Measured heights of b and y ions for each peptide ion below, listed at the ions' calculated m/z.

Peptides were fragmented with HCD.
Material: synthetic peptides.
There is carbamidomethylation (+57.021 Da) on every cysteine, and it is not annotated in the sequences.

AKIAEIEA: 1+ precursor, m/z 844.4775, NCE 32
755.430   23 b7, 626.387   77 b6, 532.261   5 y5, 513.303   100 b5,
384.261   39 b4, 332.182   16 y3, 313.223   70 b3, 219.098   8 y2,
200.139   81 b2

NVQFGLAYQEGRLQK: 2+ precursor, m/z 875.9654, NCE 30
1604.818   4 b14, 1537.812   25 y13, 1476.759   6 b13, 1409.754   81 y12,
1363.675   6 b12, 1262.685   100 y11, 1205.664   26 y10, 1150.553   2 b10,
1092.580   92 y9, 1021.543   80 y8, 893.452   8 b8, 858.479   41 y7,
818.944   18 y14++, 769.410   76 y13++, 730.421   33 y6, 705.380   24 y12++,
682.341   3 b12++, 659.351   11 b6, 631.846   12 y11++, 603.336   4 y10++,
601.378   27 y5, 546.793   2 y9++, 546.267   13 b5, 544.357   5 y4,
511.275   1 y8++, 489.246   18 b4, 388.255   7 y3, 342.177   77 b3,
275.171   6 y2, 214.119   44 b2, 147.113   7 y1

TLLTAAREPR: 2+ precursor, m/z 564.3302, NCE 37
953.541   3 b9, 913.521   5 y8, 856.489   30 b8, 800.437   6 y7,
727.446   17 b7, 699.390   2 y6, 628.353   2 y5, 513.806   3 y9++,
457.264   5 y8++, 429.271   2 b4, 401.214   3 y3, 400.722   3 y7++,
350.198   1 y6++, 328.223   4 b3, 272.172   100 y2, 215.139   32 b2,
175.119   20 y1

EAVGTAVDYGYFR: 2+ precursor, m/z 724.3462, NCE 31
1318.643   1 y12, 1247.605   21 y11, 1148.537   100 y10, 1091.516   23 y9,
990.468   51 y8, 919.431   51 y7, 820.362   66 y6, 705.336   60 y5,
628.330   1 b7, 624.306   2 y11++, 542.272   18 y4, 529.262   4 b6,
485.251   4 y3, 460.219   1 y7++, 458.225   3 b5, 357.177   4 b4,
322.187   6 y2, 300.155   11 b3, 201.087   80 b2, 175.119   13 y1

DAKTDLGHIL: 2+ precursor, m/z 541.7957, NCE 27
896.520   3 y8, 838.405   23 b8, 768.425   26 y7, 701.346   7 b7,
667.377   8 y6, 644.325   2 b6, 552.350   5 y5, 531.241   7 b5,
484.282   26 y9++, 476.248   48 b9++, 448.764   22 y8++, 439.266   6 y4,
419.706   100 b8++, 416.214   5 b4, 382.245   5 y3, 315.166   4 b3,
245.186   18 y2, 187.071   2 b2, 132.102   3 y1

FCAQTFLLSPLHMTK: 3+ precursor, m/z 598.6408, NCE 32
1287.713   13 y11, 1186.665   14 y10, 1039.597   28 y9, 926.513   68 y8,
868.402   17 b7, 824.405   4 b14++, 823.923   4 y14++, 813.429   100 y7,
755.318   27 b6, 743.908   6 y13++, 726.397   100 y6, 708.389   9 y12++,
644.360   3 y11++, 629.344   13 y5, 608.250   26 b5, 593.836   3 y10++,
520.302   6 y9++, 516.260   39 y4, 507.202   10 b4, 463.760   5 y8++,
407.218   26 y7++, 379.201   11 y3, 379.143   8 b3, 363.702   37 y6++,
308.106   37 b2, 248.160   11 y2, 147.113   11 y1

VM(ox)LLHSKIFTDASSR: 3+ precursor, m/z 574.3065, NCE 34
1248.633   8 y11, 1111.574   32 y10, 1024.542   21 y9, 896.447   39 y8,
825.465   11 b7, 811.422   24 y14++, 783.363   100 y7, 737.904   45 y13++,
730.384   5 b13++, 697.370   13 b6, 681.362   26 y12++, 651.350   13 b11++,
636.295   92 y6, 624.820   53 y11++, 610.338   11 b5, 556.291   32 y10++,
543.312   5 b9++, 535.247   63 y5, 469.778   8 b8++, 420.220   82 y4,
413.236   13 b7++, 392.185   8 y7++, 360.195   26 b3, 349.183   21 y3,
318.651   5 y6++, 262.151   13 y2, 247.111   63 b2, 175.119   50 y1

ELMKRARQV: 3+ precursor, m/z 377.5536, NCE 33
507.287   11 b8++, 501.305   23 y8++, 473.283   10 y4, 444.763   100 y7++,
443.258   15 b7++, 402.246   2 y3, 379.243   43 y6++, 315.196   9 y5++,
118.086   2 y1

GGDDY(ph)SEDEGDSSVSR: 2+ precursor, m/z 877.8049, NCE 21
1493.459   34 b14, 1410.506   10 y12, 1307.358   12 b12, 1220.326   38 b11,
1167.476   84 y11, 1080.444   37 y10, 1048.278   53 b9, 951.401   89 y9,
919.235   49 b8, 836.374   57 y8, 820.783   23 y14++, 804.208   36 b7,
763.270   26 y13++, 707.332   100 y7, 650.310   13 y6, 588.134   36 b5,
535.283   49 y5, 448.251   26 y4, 361.219   12 y3, 345.104   19 b4,
262.151   70 y2, 175.119   7 y1

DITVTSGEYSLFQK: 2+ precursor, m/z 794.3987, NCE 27
1359.679   16 y12, 1258.631   19 y11, 1159.563   100 y10, 1058.515   46 y9,
971.483   35 y8, 914.462   6 y7, 785.419   16 y6, 680.343   2 y12++,
629.819   2 y11++, 622.356   11 y5, 580.285   5 y10++, 535.324   5 y4,
530.282   7 b5, 529.761   1 y9++, 429.234   7 b4, 422.240   14 y3,
330.166   33 b3, 275.171   6 y2, 229.118   21 b2, 147.113   5 y1